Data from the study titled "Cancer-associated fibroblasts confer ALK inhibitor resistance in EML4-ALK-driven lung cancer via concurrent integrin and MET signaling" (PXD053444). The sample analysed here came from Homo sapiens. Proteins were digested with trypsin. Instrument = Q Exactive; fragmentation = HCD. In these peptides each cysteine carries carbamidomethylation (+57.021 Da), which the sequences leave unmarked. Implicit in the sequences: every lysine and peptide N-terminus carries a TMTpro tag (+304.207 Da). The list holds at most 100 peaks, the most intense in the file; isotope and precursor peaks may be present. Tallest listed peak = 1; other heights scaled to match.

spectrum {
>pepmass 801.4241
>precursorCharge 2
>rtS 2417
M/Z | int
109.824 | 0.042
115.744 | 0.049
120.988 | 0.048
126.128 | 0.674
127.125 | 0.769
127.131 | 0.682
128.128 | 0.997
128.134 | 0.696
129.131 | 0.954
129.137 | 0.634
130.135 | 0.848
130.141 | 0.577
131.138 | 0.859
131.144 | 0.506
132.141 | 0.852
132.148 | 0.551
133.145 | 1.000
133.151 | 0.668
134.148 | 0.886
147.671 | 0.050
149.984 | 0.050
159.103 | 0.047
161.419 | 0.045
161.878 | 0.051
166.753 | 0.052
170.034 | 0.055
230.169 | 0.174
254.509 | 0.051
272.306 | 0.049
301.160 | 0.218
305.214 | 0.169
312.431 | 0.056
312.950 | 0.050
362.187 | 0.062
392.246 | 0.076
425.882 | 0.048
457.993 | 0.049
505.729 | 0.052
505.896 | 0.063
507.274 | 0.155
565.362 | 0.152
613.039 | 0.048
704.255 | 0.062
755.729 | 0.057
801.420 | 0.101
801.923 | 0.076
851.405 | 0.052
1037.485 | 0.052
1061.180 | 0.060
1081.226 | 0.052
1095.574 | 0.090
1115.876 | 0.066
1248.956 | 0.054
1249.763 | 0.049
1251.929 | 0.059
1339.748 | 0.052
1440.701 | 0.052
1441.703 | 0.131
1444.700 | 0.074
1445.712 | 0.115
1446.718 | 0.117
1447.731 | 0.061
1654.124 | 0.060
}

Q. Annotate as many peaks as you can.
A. y2 at 565.362, y6 at 1095.574, b1 at 392.246, b2 at 507.274, b5 at 851.405, b6 at 1037.485, precursor(2+) at 801.420, whole tag at 305.214, tag reporter at 126.128, tag reporter at 127.125, tag reporter at 127.131, tag reporter at 128.128, tag reporter at 128.134, tag reporter at 129.131, tag reporter at 129.137, tag reporter at 130.135, tag reporter at 130.141, tag reporter at 131.138, tag reporter at 131.144, tag reporter at 132.141, tag reporter at 132.148, tag reporter at 133.145, tag reporter at 133.151, tag reporter at 134.148, precursor(2+)+i at 801.923

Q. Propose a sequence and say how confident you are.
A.
1) SDTNEWNK [probable]